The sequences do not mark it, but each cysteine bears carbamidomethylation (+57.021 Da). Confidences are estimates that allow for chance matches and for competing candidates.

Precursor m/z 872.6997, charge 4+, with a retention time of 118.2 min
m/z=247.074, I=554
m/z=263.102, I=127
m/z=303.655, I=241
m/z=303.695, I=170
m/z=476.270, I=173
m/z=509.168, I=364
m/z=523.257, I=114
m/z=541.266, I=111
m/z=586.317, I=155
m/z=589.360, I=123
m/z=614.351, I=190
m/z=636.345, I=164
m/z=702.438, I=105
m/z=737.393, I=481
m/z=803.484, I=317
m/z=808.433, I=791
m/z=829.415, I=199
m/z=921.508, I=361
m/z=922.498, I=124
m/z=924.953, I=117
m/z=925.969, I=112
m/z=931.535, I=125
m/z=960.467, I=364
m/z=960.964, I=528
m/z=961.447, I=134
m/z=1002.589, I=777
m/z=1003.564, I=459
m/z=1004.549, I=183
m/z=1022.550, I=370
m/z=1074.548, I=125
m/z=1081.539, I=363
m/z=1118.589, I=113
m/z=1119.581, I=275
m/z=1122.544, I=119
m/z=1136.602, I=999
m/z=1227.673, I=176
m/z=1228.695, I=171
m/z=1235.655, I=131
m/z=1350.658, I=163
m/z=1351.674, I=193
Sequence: FDPFILLNHHQIDEEAINNPQAQTIIDTLK, 0.90
Elemental formula: C157H243N41O49 | Error: -2.5 ppm | Intensity explained: 33% | Bonds covered: 10 of 29 | Protein's organism: Streptococcus mutans
Identified fragments: 263.102 (b_2) | 476.270 (y_4) | 589.360 (y_5) | 614.351 (y_11^2) | 702.438 (y_6) | 803.484 (y_7) | 829.415 (b_21^3) | 924.953 (b_15^2) | 931.535 (y_8) | 960.467 (b_16^2) | 960.964 (b_16^2+i) | 1002.589 (y_9) | 1118.589 (y_20-H2O^2) | 1122.544 (b_19-NH3^2) | 1227.673 (y_11)

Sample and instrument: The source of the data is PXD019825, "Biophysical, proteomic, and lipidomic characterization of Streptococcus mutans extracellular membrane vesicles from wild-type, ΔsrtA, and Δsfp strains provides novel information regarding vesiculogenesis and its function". In terms of species, the sample is from Streptococcus mutans serotype C. The sample: material: cytoplasmic membrane; medium: Terleckyj defined medium; genotype: wild type. Peptides were produced with trypsin as the protease. Instrument for these spectra: Q Exactive HF.